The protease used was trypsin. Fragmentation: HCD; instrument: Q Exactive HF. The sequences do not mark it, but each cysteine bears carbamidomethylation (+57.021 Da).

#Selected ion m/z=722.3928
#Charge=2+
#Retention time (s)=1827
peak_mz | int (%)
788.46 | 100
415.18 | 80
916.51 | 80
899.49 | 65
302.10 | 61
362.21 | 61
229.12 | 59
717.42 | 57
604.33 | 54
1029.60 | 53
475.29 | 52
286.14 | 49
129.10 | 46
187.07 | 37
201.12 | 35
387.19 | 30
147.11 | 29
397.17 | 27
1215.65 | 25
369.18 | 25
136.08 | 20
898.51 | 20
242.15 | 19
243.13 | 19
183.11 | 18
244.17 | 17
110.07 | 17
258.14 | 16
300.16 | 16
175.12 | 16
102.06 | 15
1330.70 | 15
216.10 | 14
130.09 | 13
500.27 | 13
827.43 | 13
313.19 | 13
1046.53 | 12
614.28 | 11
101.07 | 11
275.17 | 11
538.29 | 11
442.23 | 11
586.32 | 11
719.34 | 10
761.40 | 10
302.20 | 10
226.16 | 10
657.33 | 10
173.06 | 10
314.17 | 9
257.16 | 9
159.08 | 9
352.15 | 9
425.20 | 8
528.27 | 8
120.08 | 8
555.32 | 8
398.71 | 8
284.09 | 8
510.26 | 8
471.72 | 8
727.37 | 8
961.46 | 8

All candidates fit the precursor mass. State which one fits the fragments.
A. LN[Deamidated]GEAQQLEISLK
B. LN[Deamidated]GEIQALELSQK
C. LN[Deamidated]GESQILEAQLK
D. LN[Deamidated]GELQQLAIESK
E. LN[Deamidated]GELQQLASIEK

Answer: B (LN[Deamidated]GEIQALELSQK).

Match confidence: 0.99
Identified fragments: 147.11 -> y1 | 275.17 -> y2 | 362.21 -> y3 | 475.29 -> y4 | 604.33 -> y5 | 717.42 -> y6 | 788.46 -> y7 | 916.51 -> y8 | 1029.60 -> y9 | 1330.70 -> y12 | 229.12 -> b2 | 286.14 -> b3 | 415.18 -> b4 | 528.27 -> b5 | 727.37 -> b7 | 129.10 -> y1-18 | 130.09 -> y1-17 | 257.16 -> y2-18 | 586.32 -> y5-18 | 898.51 -> y8-18 | 899.49 -> y8-17 | 397.17 -> b4-18 | 510.26 -> b5-18 | 201.12 -> a2 | 258.14 -> a3 | 387.19 -> a4 | 500.27 -> a5 | 159.08 -> int. GE-28 | 173.06 -> int. N[Deamidated]G | 187.07 -> int. GE | 216.10 -> int. SQ | 242.15 -> int. IQ | 243.13 -> int. EI | 284.09 -> int. N[Deamidated]GE-18 | 300.16 -> int. GEI | 302.10 -> int. N[Deamidated]GE | 313.19 -> int. IQA | 314.17 -> int. ALE | 442.23 -> int. EIQA | 101.07 -> imm Q | 102.06 -> imm E